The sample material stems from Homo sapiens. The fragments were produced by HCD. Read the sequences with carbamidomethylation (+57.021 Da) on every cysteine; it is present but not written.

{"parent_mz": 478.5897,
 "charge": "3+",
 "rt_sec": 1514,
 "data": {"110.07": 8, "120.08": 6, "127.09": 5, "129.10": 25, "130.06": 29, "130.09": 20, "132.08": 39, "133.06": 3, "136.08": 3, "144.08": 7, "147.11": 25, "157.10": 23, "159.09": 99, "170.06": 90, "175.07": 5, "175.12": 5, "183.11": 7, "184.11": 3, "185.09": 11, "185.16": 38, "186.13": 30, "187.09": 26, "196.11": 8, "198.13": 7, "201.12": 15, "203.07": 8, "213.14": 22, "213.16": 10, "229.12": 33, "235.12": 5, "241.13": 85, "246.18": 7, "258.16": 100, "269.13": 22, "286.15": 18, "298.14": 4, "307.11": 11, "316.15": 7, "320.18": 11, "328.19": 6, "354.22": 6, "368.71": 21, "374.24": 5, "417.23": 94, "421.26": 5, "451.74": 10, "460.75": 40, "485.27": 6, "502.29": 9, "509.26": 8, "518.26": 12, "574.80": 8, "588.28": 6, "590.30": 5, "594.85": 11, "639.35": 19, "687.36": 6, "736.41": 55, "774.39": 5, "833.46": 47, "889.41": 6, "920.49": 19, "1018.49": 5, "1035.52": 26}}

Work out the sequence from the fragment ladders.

Given a precursor m/z of 478.5897 and a charge of 3+, the neutral mass equals 1432.747 Da.

Reading from the C-terminal end, the y series starts at water plus a proton (19.018):
y1 147.11: +128.09 = K
y2 246.18: +99.07 = V
y3 374.24: +128.06 = Q
y4 502.29: +128.05 = Q
y5 639.35: +137.06 = H
y6 736.41: +97.06 = P
y7 833.46: +97.05 = P
y8 920.49: +87.03 = S
y9 1035.52: +115.03 = D
From the last y ion to the whole peptide (MH+): 398.23 = a gap, left open

What the steps support is [398.23]DSPPHQQVK; they leave the rest open.

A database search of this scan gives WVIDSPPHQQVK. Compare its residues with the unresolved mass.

The gap of 398.23 is WVI, calculated 398.232.
The peptide's calculated mass is 1432.746 Da.

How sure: confident
Annotation:
110.07 → H immonium
129.10 → y1-H2O
130.09 → y1-NH3
147.11 → y1
157.10 → internal SP-CO
159.09 → W immonium
175.07 → internal DS-CO
185.09 → internal SP
185.16 → internal VI-CO
201.12 → internal ID-CO
203.07 → internal DS
213.16 → internal VI
229.12 → internal ID
235.12 → internal PH
246.18 → y2
258.16 → a2
286.15 → b2
298.14 → internal IDS-H2O
316.15 → internal IDS
320.18 → y5^2
328.19 → internal VID
368.71 → y6^2
374.24 → y3
417.23 → y7^2
451.74 → y8-H2O^2
460.75 → y8^2
485.27 → y4-NH3
502.29 → y4
509.26 → y9-H2O^2
518.26 → y9^2
574.80 → y10^2
588.28 → internal PPHQQ
590.30 → internal PHQQV
639.35 → y5
687.36 → internal PPHQQV
736.41 → y6
833.46 → y7
920.49 → y8
1018.49 → y9-NH3
1035.52 → y9